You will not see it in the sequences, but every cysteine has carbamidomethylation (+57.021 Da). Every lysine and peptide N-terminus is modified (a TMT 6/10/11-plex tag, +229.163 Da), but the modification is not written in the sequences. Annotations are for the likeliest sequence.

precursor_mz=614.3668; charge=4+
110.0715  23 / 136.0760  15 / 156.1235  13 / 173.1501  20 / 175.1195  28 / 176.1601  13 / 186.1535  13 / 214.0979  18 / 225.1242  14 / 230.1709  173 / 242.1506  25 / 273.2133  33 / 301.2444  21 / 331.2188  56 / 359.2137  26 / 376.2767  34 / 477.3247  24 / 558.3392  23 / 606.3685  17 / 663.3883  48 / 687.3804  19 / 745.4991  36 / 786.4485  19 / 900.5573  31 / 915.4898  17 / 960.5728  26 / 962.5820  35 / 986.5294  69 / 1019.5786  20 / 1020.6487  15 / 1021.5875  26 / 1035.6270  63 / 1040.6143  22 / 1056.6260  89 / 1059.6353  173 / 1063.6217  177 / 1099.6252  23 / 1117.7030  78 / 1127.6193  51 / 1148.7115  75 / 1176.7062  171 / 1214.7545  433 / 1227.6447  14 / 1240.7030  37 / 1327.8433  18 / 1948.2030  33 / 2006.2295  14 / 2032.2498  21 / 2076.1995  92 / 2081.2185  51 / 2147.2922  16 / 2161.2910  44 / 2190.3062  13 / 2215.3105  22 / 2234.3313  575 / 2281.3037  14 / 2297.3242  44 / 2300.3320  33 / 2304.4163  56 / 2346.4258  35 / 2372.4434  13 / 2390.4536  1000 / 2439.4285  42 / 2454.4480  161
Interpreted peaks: 376.2767 [y1], 477.3247 [y2], 606.3685 [y3], 663.3883 [y4], 1020.6487 [y5], 1117.7030 [y6], 1214.7545 [y7], 1327.8433 [y8], 359.2137 [b1], 1127.6193 [b5], 1240.7030 [b6], 2032.2498 [y12-CH4SO], 900.5573 [b4-CH4SO], 1063.6217 [b5-CH4SO], 1176.7062 [b6-CH4SO], 331.2188 [a1], 1099.6252 [a5], 2454.4480 [parent], 136.0760 [imm(Y)], 230.1709 [intact tag]
Putative peptide: EM[Oxidation]KTYIPPKGETK
Certainty: 0.99
Close rivals: none in contention
Calculated monoisotopic mass: 2453.4375 Da
Matched intensity: 35%
Bonds covered: 9 of 12
Source protein: High mobility group protein B1 (HMGB1, P09429)
Location: 74-86
Measured neutral mass: 2453.438 Da
Order taken from the database: M2-Y5

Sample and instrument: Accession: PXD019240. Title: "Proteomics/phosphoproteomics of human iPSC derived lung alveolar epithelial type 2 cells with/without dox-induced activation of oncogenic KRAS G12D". Species of origin: Homo sapiens. The sample: strain: iPSC line with NKX2-1 GFP and SFTPC tdTomato reporters; material: iPSC-derived alveolar epithelial type 2 cells; genotype: doxycycline-inducible KRAS G12D in AAVS1; extract: whole proteome; tmt mix: doxycycline vs vehicle. The proteins had been digested by trypsin. These spectra were measured on Q Exactive HF-X. Multiply charged fragments may be listed at their singly charged m/z, since the data were charge-deconvoluted.